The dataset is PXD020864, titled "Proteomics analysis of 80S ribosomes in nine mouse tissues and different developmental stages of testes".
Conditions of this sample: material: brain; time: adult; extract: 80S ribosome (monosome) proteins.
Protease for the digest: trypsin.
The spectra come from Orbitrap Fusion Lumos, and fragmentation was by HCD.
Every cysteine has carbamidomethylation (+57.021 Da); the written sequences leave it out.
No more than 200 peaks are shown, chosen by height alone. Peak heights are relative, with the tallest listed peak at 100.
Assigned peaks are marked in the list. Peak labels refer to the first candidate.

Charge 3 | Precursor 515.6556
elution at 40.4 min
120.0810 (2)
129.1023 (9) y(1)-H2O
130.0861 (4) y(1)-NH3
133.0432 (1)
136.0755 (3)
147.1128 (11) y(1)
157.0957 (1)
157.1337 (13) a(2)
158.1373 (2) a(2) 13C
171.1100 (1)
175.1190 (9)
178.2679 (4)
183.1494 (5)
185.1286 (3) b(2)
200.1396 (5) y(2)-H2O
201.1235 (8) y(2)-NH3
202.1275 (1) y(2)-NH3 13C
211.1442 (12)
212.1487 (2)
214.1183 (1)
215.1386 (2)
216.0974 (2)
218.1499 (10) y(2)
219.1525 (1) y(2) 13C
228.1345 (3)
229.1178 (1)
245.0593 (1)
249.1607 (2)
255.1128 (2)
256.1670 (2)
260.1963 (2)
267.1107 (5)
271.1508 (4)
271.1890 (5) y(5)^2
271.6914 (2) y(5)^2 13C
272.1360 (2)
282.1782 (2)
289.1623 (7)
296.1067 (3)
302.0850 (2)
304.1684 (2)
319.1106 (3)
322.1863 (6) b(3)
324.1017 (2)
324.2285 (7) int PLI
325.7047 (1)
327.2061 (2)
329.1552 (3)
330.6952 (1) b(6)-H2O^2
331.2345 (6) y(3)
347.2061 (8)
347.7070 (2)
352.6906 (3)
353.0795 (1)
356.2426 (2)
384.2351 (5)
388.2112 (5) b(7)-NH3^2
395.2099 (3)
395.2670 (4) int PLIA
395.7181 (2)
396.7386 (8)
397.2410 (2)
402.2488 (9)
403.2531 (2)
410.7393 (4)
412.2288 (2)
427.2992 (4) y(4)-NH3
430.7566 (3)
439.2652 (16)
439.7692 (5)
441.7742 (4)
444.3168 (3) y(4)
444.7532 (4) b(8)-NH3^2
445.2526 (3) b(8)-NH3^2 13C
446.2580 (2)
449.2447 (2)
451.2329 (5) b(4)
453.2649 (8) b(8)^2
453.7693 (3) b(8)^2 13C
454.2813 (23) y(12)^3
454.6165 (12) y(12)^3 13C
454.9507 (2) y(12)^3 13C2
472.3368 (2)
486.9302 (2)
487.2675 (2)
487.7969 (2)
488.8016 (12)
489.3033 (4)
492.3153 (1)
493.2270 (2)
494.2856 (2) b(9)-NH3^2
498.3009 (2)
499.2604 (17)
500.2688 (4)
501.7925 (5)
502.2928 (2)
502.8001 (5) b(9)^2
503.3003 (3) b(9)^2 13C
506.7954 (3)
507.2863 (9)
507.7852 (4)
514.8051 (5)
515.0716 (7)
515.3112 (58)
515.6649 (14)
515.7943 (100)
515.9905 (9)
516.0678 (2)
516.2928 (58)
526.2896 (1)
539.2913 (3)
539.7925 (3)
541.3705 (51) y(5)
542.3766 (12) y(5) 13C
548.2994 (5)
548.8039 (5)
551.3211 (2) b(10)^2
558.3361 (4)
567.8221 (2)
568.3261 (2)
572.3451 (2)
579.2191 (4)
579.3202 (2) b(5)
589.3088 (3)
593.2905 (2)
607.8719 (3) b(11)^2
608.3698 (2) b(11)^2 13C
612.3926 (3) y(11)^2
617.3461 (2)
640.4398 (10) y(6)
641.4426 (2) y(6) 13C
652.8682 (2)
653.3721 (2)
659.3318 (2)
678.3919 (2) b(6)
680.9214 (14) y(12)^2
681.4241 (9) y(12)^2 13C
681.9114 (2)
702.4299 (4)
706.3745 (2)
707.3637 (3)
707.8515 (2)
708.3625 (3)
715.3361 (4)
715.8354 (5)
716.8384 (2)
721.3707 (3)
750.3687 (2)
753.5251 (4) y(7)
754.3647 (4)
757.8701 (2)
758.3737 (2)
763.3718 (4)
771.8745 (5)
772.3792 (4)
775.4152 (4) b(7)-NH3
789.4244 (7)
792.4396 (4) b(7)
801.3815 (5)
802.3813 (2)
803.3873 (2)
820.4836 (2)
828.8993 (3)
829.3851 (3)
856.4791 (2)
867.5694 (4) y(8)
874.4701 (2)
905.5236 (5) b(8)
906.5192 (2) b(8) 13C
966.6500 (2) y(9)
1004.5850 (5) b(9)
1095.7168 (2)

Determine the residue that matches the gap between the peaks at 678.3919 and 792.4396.
The gap is 114.0477, which matches asparagine (N), residue mass 114.0429.

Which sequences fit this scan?
ALHEKVNIVPLIAK
Probability correct: 99%